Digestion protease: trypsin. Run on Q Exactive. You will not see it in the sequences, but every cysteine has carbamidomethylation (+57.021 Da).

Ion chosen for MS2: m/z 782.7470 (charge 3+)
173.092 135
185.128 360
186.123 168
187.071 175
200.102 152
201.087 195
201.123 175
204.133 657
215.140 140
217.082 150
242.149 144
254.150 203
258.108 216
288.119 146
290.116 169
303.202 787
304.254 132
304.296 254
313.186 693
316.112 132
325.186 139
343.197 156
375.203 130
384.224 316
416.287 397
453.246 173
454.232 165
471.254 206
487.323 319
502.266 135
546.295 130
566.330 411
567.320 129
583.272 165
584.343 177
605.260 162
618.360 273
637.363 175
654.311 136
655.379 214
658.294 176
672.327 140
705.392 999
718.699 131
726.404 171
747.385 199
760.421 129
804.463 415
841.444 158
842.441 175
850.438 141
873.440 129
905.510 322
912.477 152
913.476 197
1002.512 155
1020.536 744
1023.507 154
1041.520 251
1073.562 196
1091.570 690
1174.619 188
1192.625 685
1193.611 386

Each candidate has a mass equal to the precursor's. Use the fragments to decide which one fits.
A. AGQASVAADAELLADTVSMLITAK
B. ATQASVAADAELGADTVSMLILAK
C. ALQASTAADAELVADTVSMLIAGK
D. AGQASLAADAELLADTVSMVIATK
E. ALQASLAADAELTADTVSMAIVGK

ALQASLAADAELTADTVSMAIVGK, listed as E.

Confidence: 0.99
Fragment annotation: 173.09 is int(TA), 185.13 is b2, 186.12 is y2-H2O, 187.07 is int(AD), 200.10 is int(QA), 201.09 is int(AE), 201.12 is int(SL), 204.13 is y2, 215.14 is int(LT), 217.08 is int(DT), 242.15 is int(LQ), 258.11 is int(AAD), 288.12 is int(TAD), 290.12 is int(SMA), 303.20 is y3, 313.19 is b3, 316.11 is int(DAE), 343.20 is int(ASLA), 384.22 is b4, 416.29 is y4, 453.25 is b5-H2O, 454.23 is b5-NH3, 471.25 is b5, 487.32 is y5, 502.27 is y10-NH3(2+), 546.30 is y11(2+), 566.33 is b6-H2O, 567.32 is b6-NH3, 584.34 is b6, 618.36 is y6, 637.36 is b7-H2O, 655.38 is b7, 705.39 is y7, 726.40 is b8, 804.46 is y8, 841.44 is b9, 873.44 is y18-NH3(2+), 905.51 is y9, 912.48 is b10, 1020.54 is y10, 1023.51 is b11-H2O, 1041.52 is b11, 1073.56 is y11-H2O, 1091.57 is y11, 1174.62 is y12-H2O, 1192.63 is y12